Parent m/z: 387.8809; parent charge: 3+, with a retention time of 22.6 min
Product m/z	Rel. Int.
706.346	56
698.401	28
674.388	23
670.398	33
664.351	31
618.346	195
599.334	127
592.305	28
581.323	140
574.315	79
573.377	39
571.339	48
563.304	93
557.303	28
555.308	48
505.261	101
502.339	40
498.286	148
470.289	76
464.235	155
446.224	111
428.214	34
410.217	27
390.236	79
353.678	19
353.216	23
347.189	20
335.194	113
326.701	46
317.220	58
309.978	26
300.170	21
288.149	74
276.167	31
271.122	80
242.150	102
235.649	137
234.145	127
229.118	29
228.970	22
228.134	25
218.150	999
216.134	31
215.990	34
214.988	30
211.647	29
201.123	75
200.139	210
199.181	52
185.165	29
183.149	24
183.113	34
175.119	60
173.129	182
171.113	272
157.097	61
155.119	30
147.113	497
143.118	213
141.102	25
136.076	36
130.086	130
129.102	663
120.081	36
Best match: MRPLTVETSK
P(correct): 99%
Modified residues: none | Elemental formula: C49H88N14O16S | Intensity explained: 42% | Bonds covered: 7 of 9 | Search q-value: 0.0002 | Measured neutral mass: 1160.621 Da | Residues whose order the peaks leave open: M1-R2, P3-L4
Ions assigned: [(129.102, "y1-18"), (130.086, "y1-17"), (147.113, "y1"), (216.134, "y2-18"), (234.145, "y2"), (271.122, "b2-17"), (288.149, "b2"), (300.170, "b5^2+"), (335.194, "y3"), (446.224, "y4-18"), (464.235, "y4"), (470.289, "a4"), (498.286, "b4"), (563.304, "y5"), (571.339, "a5"), (581.323, "b5-18"), (599.334, "b5"), (664.351, "y6"), (698.401, "b6")]

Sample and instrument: The sample: organism: Metallosphaera javensis and Candidatus Micrarchaeota ARM-1; material: whole cells; treatment: co-culture with symbiont ARM-1. Enzyme: trypsin. Acquisition: HCD on Orbitrap Exploris 480.